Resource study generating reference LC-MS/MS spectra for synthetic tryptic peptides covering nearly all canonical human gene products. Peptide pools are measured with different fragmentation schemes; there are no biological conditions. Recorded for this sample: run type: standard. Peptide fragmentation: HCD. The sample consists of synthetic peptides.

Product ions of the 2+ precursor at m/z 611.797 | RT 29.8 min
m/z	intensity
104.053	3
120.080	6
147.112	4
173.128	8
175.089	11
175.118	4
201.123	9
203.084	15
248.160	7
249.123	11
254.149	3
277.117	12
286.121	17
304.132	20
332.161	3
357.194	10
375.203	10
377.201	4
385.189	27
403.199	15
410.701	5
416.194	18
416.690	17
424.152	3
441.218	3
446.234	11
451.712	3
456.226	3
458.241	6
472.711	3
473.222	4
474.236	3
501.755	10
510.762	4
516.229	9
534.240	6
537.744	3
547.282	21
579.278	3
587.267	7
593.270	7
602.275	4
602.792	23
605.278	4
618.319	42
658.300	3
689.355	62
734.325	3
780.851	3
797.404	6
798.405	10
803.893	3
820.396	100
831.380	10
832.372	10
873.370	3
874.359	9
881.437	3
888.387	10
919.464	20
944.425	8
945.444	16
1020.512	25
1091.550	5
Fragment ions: y1 +R 175.118, y4 +AAE 446.234, y5 +T 547.282, y6 +A 618.319, y7 +A 689.355, y8 +M 820.396, y8++ 410.701, y9 +V 919.464, y10 +T 1020.512, y10++ 510.762, y11 +A 1091.550, b2 +MA 203.084, b3 +T 304.132, b4 +V 403.199, b5 +M 534.240, b6 +A 605.278, y10-H2O++ 501.755, b3-H2O 286.121, b4-H2O 385.189, b5-H2O 516.229, b6-H2O 587.267, b7-H2O 658.300, a2 175.089, a4 375.203, p-H2O++ 602.792, int(TV-CO) 173.128, int(TV) 201.123, int(TVM) 332.161, imm M 104.053
Ranked matches: {"MATVMAATAAER": "99%"}
Chemical formula: C49H87N15O17S2